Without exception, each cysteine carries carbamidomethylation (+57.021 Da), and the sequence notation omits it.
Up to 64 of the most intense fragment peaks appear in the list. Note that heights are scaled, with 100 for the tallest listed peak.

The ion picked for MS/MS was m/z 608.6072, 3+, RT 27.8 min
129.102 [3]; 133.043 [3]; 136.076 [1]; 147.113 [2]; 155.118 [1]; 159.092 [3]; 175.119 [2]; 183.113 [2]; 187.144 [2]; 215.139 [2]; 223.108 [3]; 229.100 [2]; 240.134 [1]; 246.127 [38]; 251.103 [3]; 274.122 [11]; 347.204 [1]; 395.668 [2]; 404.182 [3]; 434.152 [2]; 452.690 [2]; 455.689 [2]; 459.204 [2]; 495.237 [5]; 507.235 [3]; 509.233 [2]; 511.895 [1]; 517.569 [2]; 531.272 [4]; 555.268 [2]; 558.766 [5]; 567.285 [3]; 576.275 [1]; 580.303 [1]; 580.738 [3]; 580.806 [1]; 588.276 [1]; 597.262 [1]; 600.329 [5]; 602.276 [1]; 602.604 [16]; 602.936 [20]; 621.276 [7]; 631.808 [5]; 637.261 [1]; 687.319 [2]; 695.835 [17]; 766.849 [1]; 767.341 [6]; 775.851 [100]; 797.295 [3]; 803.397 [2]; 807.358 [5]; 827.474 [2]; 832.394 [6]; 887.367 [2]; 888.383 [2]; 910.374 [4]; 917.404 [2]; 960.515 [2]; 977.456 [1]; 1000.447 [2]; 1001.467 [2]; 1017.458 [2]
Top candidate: CICQERGLWNCTAR
Probability: 0.99
PTMs: only the fixed ones | Molecular formula: C73H118N26O23S3 | Monoisotopic mass: 1822.8025 Da | Backbone bonds with an ion: 12 of 13 | Observed mass: 1822.800 Da | Order not fixed by the main ion series: T12-A13
Fragment ions: 133.04: a1; 159.09: immonium W; 175.12: y1; 246.13: a2; 274.12: b2; 347.20: y3; 395.67: y6-NH3++; 404.18: y6++; 434.15: b3; 452.69: b7++; 507.24: y4; 509.23: b8++; 517.57: y12+++; 558.77: y9-NH3++; 567.29: y9++; 602.28: b9++; 602.60: precursor-H2O+++; 602.94: precursor-NH3+++; 621.28: y5; 631.81: y10++; 687.32: y11-NH3++; 695.84: y11++; 766.85: y12-H2O++; 767.34: y12-NH3++; 775.85: y12++; 807.36: y6; 832.39: y13++; 977.46: y8; 1017.46: b8

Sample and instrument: Experimental condition: run type: standard. Which fragmentation method? HCD. The sample consists of synthetic peptides.